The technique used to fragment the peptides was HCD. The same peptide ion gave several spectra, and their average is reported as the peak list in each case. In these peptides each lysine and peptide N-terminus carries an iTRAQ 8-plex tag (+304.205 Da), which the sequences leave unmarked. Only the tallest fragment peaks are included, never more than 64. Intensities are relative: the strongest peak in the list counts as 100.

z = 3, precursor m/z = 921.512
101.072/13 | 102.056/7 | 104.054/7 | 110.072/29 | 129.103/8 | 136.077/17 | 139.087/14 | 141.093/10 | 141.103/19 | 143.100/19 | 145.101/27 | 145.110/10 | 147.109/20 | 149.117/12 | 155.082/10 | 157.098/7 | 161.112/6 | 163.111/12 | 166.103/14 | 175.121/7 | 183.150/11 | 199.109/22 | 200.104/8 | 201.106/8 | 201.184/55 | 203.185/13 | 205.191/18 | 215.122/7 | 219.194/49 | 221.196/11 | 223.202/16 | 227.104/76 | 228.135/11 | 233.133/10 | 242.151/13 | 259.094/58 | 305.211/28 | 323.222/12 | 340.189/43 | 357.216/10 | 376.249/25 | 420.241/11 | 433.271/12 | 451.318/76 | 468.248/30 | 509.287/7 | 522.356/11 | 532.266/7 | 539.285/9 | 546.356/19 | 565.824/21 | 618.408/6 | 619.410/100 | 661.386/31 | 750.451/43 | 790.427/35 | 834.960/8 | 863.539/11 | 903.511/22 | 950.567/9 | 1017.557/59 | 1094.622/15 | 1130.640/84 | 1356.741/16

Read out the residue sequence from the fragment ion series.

Precursor: m/z 921.512; charge: 3+; neutral mass: 2761.514 Da.

y series, reading in from the C-terminus, initial value water plus a proton (19.018):
y1 451.318: +432.300 = K(+304.21)
y2 522.356: +71.038 = A
y3 619.410: +97.054 = P
y4 750.451: +131.041 = M
y5 863.539: +113.088 = L/I
y6 950.567: +87.028 = S
y8 1094.622: +144.055 = maybe G + S; order not shown
The gap from the last y ion to the whole peptide (MH+) is 1667.90, which corresponds to a gap, left open

b fragments, read from the N-terminus, starting with one proton (1.007):
b1 376.249: +375.242 = A with the terminal +304.21
b2 433.271: +57.022 = G
b3 546.356: +113.085 = L/I
b4 661.386: +115.030 = perhaps D
b5 790.427: +129.041 = E
b6 903.511: +113.084 = L/I
b7 1017.557: +114.046 = N
b8 1130.640: +113.083 = L/I
b10 1356.741: +226.101 = maybe E + P; order not shown

The complement of y 1094.622 lies 312.17 from b 1356.741: a gap, left open

Putting the steps together: AGL<gap 115.030>ELNL<gap 226.101><gap 312.17><gap 144.055>SLMPAK. This is not a full sequence. L stands for leucine or isoleucine, which have the same mass.

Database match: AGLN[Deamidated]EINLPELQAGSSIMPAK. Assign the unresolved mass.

- N[Deamidated]: calculated 115.027, observed 115.030
- PE: calculated 226.095, observed 226.101
- LQA: calculated 312.180, observed 312.17
- GS: calculated 144.053, observed 144.055
Whole peptide: calculated 2761.515 Da, measured 2761.514.

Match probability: 0.99
Peaks accounted for: 619.410 y3, 1130.640 b8, 451.318 y1, 227.104 int PE, 1017.557 b7, 340.189 int LPE, 750.451 y4, 790.427 b5, 661.386 b4, 468.248 int PELQ, 305.211 tag ion, 376.249 b1, 199.109 int PE-CO, 903.511 b6, 546.356 b3, 1356.741 b10, 1094.622 y8, 101.072 immonium Q, 242.151 int LQ, 433.271 b2, 863.539 y5, 228.135 int IN, 522.356 y2, 950.567 y6, 539.285 int PELQA, 200.104 int QA, 104.054 immonium M, 102.056 immonium E